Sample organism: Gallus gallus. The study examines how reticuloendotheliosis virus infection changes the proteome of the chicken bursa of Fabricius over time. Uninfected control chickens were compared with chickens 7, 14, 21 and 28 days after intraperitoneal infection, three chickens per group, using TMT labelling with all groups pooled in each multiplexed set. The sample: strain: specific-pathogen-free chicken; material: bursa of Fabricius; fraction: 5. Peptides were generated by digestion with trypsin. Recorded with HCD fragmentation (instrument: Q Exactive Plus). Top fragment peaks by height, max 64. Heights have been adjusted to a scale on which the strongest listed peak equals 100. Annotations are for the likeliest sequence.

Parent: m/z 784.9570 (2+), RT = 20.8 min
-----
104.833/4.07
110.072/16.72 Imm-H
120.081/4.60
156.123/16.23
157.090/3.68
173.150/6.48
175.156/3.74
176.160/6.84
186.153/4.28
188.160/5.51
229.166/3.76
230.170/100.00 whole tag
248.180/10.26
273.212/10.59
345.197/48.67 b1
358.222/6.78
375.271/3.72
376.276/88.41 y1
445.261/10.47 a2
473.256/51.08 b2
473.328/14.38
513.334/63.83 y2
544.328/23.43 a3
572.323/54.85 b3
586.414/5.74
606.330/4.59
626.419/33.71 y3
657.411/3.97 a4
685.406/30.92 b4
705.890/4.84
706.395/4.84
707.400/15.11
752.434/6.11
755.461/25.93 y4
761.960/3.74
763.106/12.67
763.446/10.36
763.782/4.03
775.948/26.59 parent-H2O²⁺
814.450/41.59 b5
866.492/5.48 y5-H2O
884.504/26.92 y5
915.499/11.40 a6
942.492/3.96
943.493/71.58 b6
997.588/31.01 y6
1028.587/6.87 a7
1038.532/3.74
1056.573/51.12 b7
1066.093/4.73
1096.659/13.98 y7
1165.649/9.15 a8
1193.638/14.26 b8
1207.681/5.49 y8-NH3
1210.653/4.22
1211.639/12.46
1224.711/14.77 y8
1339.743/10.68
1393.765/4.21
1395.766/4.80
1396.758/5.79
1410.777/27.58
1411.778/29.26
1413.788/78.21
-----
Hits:
1. [TMT6plex]-DQVLEELHK[TMT6plex]: very strong
Mods: a TMT 6/10/11-plex tag on the N-terminus and a TMT 6/10/11-plex tag on K9
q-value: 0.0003
Neutral mass: 1567.899 Da
Residues whose order the peaks leave open: none